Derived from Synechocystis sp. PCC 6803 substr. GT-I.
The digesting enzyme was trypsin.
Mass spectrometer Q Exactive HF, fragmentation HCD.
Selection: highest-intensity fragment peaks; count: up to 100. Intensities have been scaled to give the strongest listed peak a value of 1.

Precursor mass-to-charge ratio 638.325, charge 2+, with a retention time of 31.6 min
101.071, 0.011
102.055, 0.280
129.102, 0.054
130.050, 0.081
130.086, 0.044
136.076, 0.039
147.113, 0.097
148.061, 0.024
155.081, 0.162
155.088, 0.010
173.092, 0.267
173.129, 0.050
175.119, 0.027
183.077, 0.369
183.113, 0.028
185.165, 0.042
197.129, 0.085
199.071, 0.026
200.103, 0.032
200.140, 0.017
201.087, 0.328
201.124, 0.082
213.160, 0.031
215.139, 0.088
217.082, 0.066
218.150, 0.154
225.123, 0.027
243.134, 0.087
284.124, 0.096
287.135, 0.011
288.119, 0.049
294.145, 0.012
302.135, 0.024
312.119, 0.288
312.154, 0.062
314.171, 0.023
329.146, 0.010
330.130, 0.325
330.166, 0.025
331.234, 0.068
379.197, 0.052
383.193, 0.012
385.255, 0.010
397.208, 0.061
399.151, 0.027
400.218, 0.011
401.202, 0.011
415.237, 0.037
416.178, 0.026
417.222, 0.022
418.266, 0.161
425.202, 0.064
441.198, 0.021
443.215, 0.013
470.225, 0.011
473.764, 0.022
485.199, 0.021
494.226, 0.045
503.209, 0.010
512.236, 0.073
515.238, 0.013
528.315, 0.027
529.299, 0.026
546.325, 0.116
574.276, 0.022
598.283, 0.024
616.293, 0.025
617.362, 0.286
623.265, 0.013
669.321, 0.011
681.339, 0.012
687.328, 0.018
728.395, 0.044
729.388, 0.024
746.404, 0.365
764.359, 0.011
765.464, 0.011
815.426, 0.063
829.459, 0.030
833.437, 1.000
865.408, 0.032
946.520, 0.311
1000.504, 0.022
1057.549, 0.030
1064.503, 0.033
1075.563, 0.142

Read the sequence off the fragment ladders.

Neutral precursor mass: 1274.635 Da, from m/z 638.325 at charge 2+.

y series, reading in from the C-terminus, initial value water plus a proton (19.018):
y1 147.113: +128.095 = K
y2 218.150: +71.037 = A
y3 331.234: +113.084 = L/I
y4 418.266: +87.032 = S
y5 546.325: +128.059 = Q
y6 617.362: +71.037 = A
y7 746.404: +129.042 = E
y8 833.437: +87.033 = S
y9 946.520: +113.083 = L/I
y10 1075.563: +129.043 = E
Delta mass, final y ion to intact peptide (MH+): 200.08 = perhaps A + E (order unknown)

Beginning at a proton (1.007), read the b ions from the N-terminus:
b2 201.087: +200.080 = perhaps A + E (order unknown)
b3 330.130: +129.043 = E
b4 443.215: +113.085 = L/I

Sequence with mass gaps: (200.080 Da)ELSEAQSLAK. I and L are not distinguished.

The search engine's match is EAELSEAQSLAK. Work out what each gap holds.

200.080 = EA (calculated 200.080)
The whole peptide comes to 1274.635 Da, against 1274.635 measured.

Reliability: very high, 99%
Peak assignments: immonium Q = 101.07, a1 = 102.06, y1-H2O = 129.10, y1-NH3 = 130.09, y1 = 147.11, a2 = 173.09, b2-H2O = 183.08, int SE-H2O = 199.07, int AQ = 200.10, y2-H2O = 200.14, b2 = 201.09, y2-NH3 = 201.12, int EL-CO = 215.14, int SE = 217.08, y2 = 218.15, int EL-H2O = 225.12, int EL = 243.13, int AQS = 287.14, int SEA = 288.12, a3 = 302.14, b3-H2O = 312.12, int ELS-H2O = 312.15, int AEL = 314.17, int EAQ = 329.15, b3 = 330.13, int ELS = 330.17, y3 = 331.23, int AQSL = 400.22, int AELS = 401.20, int SEAQ = 416.18, y8++ = 417.22, y4 = 418.27, b4-H2O = 425.20, b4 = 443.22, y9++ = 473.76, b5-H2O = 512.24, y5-H2O = 528.32, y5-NH3 = 529.30, y5 = 546.33, y6 = 617.36, y7-H2O = 728.40, y7 = 746.40, y8-H2O = 815.43, y8 = 833.44, y9 = 946.52, y10-H2O = 1057.55, y10 = 1075.56